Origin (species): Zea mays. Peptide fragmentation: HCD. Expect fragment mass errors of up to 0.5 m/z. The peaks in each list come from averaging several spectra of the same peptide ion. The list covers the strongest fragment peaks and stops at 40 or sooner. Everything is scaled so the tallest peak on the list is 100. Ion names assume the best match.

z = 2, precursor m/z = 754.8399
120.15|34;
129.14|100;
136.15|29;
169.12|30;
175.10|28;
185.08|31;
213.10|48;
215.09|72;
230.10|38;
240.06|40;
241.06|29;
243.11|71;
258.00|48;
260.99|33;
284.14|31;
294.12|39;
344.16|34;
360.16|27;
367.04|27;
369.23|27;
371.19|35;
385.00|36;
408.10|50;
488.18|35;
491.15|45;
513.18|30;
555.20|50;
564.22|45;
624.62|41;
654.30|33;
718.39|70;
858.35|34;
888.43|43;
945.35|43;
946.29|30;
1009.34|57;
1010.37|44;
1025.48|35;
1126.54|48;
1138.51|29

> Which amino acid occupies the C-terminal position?
Lysine, written K.

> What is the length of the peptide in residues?
12 amino acid residues.

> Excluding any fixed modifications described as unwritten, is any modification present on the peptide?
Yes, it is modified: oxidation on M11.

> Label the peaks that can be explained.
y2 294.12; y3 408.10; y4 555.20; y5 718.39; y8 1009.34; y9 1138.51; b2 243.11; b3 371.19; y1-H2O 129.14; a2 215.09; imm. F 120.15; imm. Y 136.15; y8 isotope 1010.37

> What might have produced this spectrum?
1) LEQESGFYFNM[Oxidation]K, 0.99

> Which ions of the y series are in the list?
y2, y3, y4, y5, y8 and y9.

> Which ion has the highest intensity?
At m/z 129.14 the ion is y1-H2O, which denotes the last residue (K), charge 1+ after loss of water.

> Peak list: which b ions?
b2 and b3.